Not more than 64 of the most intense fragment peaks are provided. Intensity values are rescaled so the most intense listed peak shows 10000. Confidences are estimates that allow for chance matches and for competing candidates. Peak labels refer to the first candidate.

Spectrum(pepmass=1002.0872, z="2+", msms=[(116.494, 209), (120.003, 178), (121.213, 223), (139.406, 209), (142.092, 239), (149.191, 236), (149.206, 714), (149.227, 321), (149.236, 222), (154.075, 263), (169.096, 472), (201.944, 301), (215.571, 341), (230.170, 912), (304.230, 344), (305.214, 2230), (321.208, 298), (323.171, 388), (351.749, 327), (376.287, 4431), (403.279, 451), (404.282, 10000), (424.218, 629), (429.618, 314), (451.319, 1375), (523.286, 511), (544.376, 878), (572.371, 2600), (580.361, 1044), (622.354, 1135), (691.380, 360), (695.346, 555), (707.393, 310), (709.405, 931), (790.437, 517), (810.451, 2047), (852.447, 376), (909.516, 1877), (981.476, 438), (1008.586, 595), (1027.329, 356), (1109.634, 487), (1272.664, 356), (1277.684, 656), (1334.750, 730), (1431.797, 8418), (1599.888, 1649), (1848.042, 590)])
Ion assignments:
PA internal: 169.096
tag ion: 305.214
PPQ internal: 323.171
a1: 376.287
b1: 404.282
PPQT internal: 424.218
y1: 451.319
PPQTV internal: 523.286
a3: 544.376
b3: 572.371
y2: 580.361
PPQTVV internal: 622.354
y10-H2O++: 707.393
y3: 709.405
y4: 810.451
y5: 909.516
y6: 1008.586
y7: 1109.634
y9: 1334.750
y10: 1431.797
y12: 1599.888
Hits:
1. [TMTpro]-VPAPPQTVVTEEK[TMTpro], probability 99%
Modified residues: a TMTpro tag on the N-terminus and a TMTpro tag on K13
Formula: C78[13C]14H153N17[15N]4O27
Precursor error: +0.1 ppm
Backbone bonds with an ion: 10 of 12
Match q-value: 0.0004
Source protein: Titin (Ttn, A2ASS6)
Protein positions: 11510-11522
Species: Mus musculus
Order taken from the database: P2-A3, P5-Q6

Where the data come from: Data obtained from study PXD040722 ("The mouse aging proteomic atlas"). Origin (species): Mus musculus. Cleaved with trypsin. The peptides were measured on Orbitrap Fusion Lumos.